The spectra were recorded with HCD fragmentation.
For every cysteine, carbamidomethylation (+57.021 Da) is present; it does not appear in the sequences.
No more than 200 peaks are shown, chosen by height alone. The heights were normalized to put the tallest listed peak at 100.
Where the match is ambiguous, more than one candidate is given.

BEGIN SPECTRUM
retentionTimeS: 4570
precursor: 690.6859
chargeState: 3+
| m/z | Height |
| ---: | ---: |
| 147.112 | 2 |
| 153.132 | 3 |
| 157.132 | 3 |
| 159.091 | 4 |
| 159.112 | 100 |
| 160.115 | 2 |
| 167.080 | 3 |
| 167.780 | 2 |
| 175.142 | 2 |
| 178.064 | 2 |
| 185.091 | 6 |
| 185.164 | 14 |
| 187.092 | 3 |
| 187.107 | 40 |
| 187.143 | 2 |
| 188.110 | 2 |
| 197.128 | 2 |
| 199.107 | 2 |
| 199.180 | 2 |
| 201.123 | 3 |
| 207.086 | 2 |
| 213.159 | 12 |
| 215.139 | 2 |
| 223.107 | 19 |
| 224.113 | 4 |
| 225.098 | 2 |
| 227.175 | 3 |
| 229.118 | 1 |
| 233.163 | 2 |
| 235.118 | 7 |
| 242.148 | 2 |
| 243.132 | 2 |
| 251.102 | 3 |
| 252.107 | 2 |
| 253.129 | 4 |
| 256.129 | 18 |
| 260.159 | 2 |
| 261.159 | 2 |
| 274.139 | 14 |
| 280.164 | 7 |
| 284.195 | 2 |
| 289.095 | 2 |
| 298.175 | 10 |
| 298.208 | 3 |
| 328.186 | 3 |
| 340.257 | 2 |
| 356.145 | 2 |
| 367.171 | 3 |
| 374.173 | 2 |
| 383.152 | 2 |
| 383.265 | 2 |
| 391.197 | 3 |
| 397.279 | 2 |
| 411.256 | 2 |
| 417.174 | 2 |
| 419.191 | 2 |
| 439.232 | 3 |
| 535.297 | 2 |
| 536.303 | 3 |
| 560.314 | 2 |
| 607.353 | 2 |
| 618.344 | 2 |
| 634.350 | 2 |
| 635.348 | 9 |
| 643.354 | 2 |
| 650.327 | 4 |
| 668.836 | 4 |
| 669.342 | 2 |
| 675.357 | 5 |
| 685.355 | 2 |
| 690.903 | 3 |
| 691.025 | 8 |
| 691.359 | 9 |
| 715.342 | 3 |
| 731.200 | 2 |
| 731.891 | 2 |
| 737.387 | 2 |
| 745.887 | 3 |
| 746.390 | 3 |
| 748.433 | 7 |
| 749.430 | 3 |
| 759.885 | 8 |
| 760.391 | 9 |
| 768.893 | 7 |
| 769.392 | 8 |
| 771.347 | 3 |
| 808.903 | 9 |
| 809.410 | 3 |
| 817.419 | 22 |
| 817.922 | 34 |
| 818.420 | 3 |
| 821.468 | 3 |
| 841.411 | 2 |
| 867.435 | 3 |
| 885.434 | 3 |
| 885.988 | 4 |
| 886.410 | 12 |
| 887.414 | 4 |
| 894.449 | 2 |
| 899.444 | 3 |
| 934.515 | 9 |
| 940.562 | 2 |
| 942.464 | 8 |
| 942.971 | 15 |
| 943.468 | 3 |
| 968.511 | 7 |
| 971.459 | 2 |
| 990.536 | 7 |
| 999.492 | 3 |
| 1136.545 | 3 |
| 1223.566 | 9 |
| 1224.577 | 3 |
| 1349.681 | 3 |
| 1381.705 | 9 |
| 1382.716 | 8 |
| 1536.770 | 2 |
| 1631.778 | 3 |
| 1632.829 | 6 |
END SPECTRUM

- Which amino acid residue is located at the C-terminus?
  Proline, written P.

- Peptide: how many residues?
  19 residues in total.

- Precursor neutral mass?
  2069.036 Da, obtained as 3 × (m/z − 1.00728).

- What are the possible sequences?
  SVSYPSLLSHITSSLMNHP (confidence 99%)

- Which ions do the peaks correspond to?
  - 253.129: y2+
- 367.171: y3+
- 886.410: y8+
- 999.492: y9+
- 1136.545: y10+
- 1223.566: y11+
- 668.836: y12++
- 1536.770: y14+
- 768.893: y14++
- 817.419: y15++
- 942.464: y17++
- 187.107: b2+
- 274.139: b3+
- 235.118: y2-H2O+
- 759.885: y14-H2O++
- 808.903: y15-NH3++
- 256.129: b3-H2O+
- 419.191: b4-H2O+
- 159.112: a2+
- 167.080: int PS-H2O
- 185.091: int PS
- 187.143: int IT-CO
- 197.128: int IT-H2O
- 199.180: int LL-CO
- 201.123: int SL
- 207.086: int SH-H2O
- 215.139: int IT
- 223.107: int SY-CO
- 224.113: int NH-CO
- 225.098: int SH
- 227.175: int LL
- 251.102: int SY
- 252.107: int NH
- 280.164: int PSL-H2O
- 298.175: int PSL
- 411.256: int PSLL
- 635.348: int PSLLSH
- 160.115: a2+ isotope
- 188.110: b2+ isotope
- 669.342: y12++ isotope
- 760.391: y14-H2O++ isotope
- 769.392: y14++ isotope
- 809.410: y15-NH3++ isotope
- 817.922: y15++ isotope
- 818.420: y15++ 2nd isotope
- 887.414: y8+ isotope
- 942.971: y17++ isotope
- 943.468: y17++ 2nd isotope
- 1224.577: y11+ isotope